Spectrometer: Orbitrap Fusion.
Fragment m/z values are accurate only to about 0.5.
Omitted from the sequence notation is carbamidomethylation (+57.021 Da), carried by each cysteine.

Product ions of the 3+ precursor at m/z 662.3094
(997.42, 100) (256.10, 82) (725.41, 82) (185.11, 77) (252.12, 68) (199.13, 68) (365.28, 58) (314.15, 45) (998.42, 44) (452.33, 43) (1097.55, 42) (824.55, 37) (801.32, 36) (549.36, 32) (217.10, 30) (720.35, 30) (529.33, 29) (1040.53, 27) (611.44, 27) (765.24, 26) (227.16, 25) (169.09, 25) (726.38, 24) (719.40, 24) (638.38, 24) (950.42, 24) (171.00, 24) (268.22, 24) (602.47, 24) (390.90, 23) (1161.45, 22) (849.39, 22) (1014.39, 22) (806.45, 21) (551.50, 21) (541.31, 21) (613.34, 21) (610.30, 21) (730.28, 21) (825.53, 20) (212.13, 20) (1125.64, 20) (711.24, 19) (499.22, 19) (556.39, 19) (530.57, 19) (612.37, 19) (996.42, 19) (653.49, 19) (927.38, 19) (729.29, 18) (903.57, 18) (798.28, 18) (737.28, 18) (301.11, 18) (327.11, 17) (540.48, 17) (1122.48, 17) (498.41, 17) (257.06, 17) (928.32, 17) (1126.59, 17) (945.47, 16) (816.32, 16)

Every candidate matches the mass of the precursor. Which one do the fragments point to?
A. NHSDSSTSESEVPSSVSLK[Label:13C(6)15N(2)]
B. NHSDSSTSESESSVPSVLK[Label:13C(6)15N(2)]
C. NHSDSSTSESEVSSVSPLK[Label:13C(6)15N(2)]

Candidate C, NHSDSSTSESEVSSVSPLK[Label:13C(6)15N(2)].

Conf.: near certain, 99%
Labelled peaks: 252.12 is b2, 268.22 is y2, 365.28 is y3, 452.33 is y4, 541.31 is b5, 551.50 is y5, 610.30 is b6-H2O, 638.38 is y6, 711.24 is b7-H2O, 725.41 is y7, 726.38 is y7 isotope, 729.29 is b7, 798.28 is b8-H2O, 806.45 is y8-H2O, 816.32 is b8, 824.55 is y8, 825.53 is y8 isotope, 945.47 is b9, 1014.39 is b10-H2O, 1040.53 is y10, 1161.45 is b11